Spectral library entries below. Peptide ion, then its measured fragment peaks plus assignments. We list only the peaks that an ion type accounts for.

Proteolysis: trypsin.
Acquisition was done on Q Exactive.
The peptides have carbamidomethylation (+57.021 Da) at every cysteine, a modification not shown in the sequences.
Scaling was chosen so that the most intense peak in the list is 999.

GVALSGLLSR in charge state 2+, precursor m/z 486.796
816.49	388 y8
745.45	282 y7
632.37	999 y6
545.34	334 y5
375.23	35 y3
228.13	505 b3
201.12	61 int LS
185.13	70 int AL
183.11	73 int LS-H2O
175.12	208 y1
157.13	179 int AL-CO
157.10	286 b2
Chance of being right: 99%